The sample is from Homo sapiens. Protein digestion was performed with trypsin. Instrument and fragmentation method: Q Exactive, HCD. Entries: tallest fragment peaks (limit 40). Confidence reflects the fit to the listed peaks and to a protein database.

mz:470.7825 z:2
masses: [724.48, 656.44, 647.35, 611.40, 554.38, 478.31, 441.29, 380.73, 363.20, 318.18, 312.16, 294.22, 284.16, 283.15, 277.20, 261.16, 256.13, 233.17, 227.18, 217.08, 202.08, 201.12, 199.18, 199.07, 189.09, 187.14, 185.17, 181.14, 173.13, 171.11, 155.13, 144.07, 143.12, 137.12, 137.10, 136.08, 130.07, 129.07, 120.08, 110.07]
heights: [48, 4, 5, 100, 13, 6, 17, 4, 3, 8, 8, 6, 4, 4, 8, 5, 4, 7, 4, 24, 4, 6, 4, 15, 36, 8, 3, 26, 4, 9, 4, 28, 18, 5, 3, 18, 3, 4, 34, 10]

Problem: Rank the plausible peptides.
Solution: DTLGLFLR[+6.0201] 99%

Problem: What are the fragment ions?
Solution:
120.08 → immonium F
143.12 → internal-LG-CO
171.11 → internal-LG
181.14 → y1
189.09 → a2
199.07 → b2-H2O
217.08 → b2
233.17 → internal-LF-CO
261.16 → internal-LF
277.20 → y2-NH3
294.22 → y2
312.16 → b3-H2O
318.18 → internal-GLF
441.29 → y3
554.38 → y4
611.40 → y5
724.48 → y6

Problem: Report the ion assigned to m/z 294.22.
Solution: It is y2 at m/z 294.22: the last 2 residues (LR), charge 1+.

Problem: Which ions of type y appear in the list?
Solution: y1, y2, y3, y4, y5 and y6.

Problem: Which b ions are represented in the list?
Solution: b2.